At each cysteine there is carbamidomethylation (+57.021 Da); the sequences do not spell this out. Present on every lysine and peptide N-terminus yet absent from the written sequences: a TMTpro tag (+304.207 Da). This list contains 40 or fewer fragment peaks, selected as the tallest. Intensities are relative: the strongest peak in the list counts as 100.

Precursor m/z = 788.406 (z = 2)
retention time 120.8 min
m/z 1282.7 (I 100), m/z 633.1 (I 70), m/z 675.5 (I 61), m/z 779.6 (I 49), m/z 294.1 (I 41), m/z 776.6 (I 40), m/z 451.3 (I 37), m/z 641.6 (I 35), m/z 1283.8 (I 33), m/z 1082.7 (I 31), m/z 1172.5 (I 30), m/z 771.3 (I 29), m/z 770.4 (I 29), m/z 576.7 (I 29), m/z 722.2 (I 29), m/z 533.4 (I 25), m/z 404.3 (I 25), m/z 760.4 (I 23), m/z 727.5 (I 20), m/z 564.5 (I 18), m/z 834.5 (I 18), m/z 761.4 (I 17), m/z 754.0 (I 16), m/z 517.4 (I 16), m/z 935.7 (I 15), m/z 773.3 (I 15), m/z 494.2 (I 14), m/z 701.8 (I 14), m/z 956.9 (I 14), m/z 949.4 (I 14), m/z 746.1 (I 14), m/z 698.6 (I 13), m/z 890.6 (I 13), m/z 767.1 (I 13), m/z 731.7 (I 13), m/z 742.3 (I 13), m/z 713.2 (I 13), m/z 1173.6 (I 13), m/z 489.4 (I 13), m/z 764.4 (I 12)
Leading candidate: VLGPYTFSICD
Chance of being right: 99%
Close rivals: none in contention
Mods: only the fixed ones; Chemical formula: C66[13C]7H111N13[15N]2O21S; Calculated mass: 1574.7975 Da; Intensity explained: 40%; Cleavages seen: 6 of 10; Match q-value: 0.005; Source protein: Ubiquitin-like modifier-activating enzyme 1 (Uba1, Q5U300); Location: 269-279; Taxon: Rattus norvegicus; Observed mass: 1574.797 Da
Ions assigned: 294.1 y2+ | 494.2 y4+ | 742.3 y6+ | 1172.5 y10+ | 404.3 b1+ | 517.4 b2+ | 834.5 b5+ | 935.7 b6+ | 1082.7 b7+ | 1282.7 b9+ | 489.4 a2+ | 779.6 precursor-H2O++ | 1173.6 y10+ 13C | 1283.8 b9+ 13C

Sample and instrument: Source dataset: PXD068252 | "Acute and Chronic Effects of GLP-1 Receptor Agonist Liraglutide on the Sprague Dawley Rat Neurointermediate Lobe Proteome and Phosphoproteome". The sample was sourced from Rattus norvegicus. The sample: material: neurointermediate lobe of pituitary; strain: Sprague Dawley; fraction: 12. Cleavage enzyme: trypsin. Data were collected with CID fragmentation on Orbitrap Fusion Lumos. Low-resolution MS/MS; allow 0.5 m/z on fragment masses.